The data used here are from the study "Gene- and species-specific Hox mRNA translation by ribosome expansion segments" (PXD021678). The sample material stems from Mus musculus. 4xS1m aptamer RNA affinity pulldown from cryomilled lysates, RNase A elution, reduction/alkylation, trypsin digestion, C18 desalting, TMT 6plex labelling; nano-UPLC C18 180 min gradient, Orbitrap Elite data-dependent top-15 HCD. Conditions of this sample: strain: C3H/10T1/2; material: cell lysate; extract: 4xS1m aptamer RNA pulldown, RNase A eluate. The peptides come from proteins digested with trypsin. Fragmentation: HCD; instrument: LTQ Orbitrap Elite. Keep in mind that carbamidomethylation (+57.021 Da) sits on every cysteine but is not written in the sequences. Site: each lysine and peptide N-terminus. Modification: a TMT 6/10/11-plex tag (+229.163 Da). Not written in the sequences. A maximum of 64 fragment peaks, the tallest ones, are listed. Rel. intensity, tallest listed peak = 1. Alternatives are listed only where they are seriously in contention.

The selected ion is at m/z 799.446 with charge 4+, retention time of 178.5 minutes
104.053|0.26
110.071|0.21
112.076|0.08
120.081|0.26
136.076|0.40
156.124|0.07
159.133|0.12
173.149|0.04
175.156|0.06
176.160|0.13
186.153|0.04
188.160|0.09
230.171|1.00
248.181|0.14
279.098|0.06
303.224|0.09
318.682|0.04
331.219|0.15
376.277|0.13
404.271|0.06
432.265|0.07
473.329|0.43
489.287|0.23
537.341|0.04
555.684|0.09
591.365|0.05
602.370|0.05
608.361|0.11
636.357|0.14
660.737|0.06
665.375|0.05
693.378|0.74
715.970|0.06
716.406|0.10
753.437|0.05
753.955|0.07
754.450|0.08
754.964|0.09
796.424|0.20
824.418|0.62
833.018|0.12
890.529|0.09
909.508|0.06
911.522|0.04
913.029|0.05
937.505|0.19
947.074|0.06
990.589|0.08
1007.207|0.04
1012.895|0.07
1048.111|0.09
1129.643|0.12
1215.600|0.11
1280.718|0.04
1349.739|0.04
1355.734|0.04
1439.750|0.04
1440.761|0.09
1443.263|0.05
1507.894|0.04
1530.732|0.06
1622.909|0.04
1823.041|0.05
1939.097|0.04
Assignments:
376.28	y1 +K
473.33	y2 +P
602.37	y3 +E
716.41	y4 +N
537.34	y5^2 +K
715.97	y6^2 +K
833.02	y8^2 +YA
555.68	y8^3
890.53	y9^2 +D
947.07	y10^2 +L
990.59	y11^2 +S
660.74	y11^3
1048.11	y12^2 +D
1129.64	y13^2 +Y
753.44	y13^3
331.22	b1 +T
432.27	b2 +T
489.29	b3 +G
636.36	b4 +F
693.38	b5 +G
824.42	b6 +M
937.51	b7 +I
1215.60	b9 +YD
1530.73	b12 +SLD
303.22	a1
404.27	a2
608.36	a4
796.42	a6
909.51	a7
279.10	int YD
104.05	imm(M)
120.08	imm(F)
136.08	imm(Y)
230.17	intact tag
Sequences that fit:
* TTGFGMIYDSLDYAKKNEPK (prob. 99%)
PTMs: only the fixed ones | Molecular formula: C134[13C]16H236N28[15N]4O41S | Theoretical neutral mass: 3193.7505 Da | Intensity explained: 76% | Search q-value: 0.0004 | Protein's organism: Mus musculus | Precursor neutral mass: 3193.755 Da | Residues whose order the peaks leave open: Y13-A14